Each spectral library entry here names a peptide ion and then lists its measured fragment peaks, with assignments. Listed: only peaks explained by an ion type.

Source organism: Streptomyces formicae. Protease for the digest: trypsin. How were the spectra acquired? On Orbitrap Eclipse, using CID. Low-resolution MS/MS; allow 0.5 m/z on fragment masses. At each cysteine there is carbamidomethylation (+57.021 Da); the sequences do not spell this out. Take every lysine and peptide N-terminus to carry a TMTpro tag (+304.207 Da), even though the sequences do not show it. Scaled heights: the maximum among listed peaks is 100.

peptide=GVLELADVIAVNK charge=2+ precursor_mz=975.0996
362.2,8 [b1] 451.3,25 [y1] 461.3,19 [b2] 565.4,56 [y2] 574.4,19 [b3] 664.5,42 [y3] 703.4,44 [b4] 735.5,70 [y4]
736.4,12 [y4 M+1] 816.5,39 [b5] 848.6,54 [y5] 849.4,13 [y5 M+1] 887.6,37 [b6] 947.6,53 [y6] 948.7,15 [y6 M+1] 966.1,9 [precursor-H2O²⁺]
1002.6,81 [b7] 1003.6,8 [b7 M+1] 1062.6,32 [y7] 1101.6,91 [b8] 1102.7,16 [b8 M+1] 1133.7,38 [y8] 1214.8,100 [b9] 1215.8,12 [b9 M+1]
1246.8,42 [y9] 1247.8,7 [y9 M+1] 1285.8,65 [b10] 1286.7,17 [b10 M+1] 1375.8,30 [y10] 1376.8,8 [y10 M+1] 1384.8,63 [b11] 1385.9,10 [b11 M+1]
1488.9,24 [y11] 1489.9,7 [y11 M+1] 1498.9,20 [b12] 1499.9,10 [b12 M+1] 1588.0,8 [y12]
How sure: secure

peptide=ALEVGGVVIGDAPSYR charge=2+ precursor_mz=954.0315
376.2,10 [b1] 489.3,9 [b2] 505.2,4 [y4-NH3] 522.2,7 [y4] 575.3,4 [y5-H2O] 593.3,100 [y5] 594.3,12 [y5 M+1] 618.4,27 [b3]
717.4,21 [b4] 765.4,13 [y7] 774.5,6 [b5] 831.5,8 [b6] 878.5,10 [y8] 930.6,20 [b7] 977.5,14 [y9] 1029.6,24 [b8]
1030.5,4 [b8 M+1] 1133.6,7 [y11] 1142.7,18 [b9] 1190.6,33 [y12] 1191.6,10 [y12 M+1] 1289.7,24 [y13] 1290.7,6 [y13 M+1] 1314.7,96 [b11]
1315.8,19 [b11 M+1] 1385.7,11 [b12] 1386.6,3 [b12 M+1] 1418.7,14 [y14] 1419.7,5 [y14 M+1] 1531.8,21 [y15] 1532.7,5 [y15 M+1]
How sure: secure

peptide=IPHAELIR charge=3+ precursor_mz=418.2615
175.1,5 [y1] 288.2,3 [y2] 326.7,70 [b3²⁺] 362.2,22 [b4²⁺] 369.8,9 [y6²⁺] 390.3,100 [a1] 401.2,12 [y3] 409.2,13 [y7-H2O²⁺]
426.7,6 [b5²⁺] 483.3,14 [b6²⁺] 515.3,26 [b2] 516.3,4 [b2 M+1] 530.3,32 [y4] 539.8,2 [b7²⁺] 601.4,84 [y5] 602.4,23 [y5 M+1]
738.4,7 [y6] 835.5,9 [y7] 836.5,3 [y7 M+1]
How sure: secure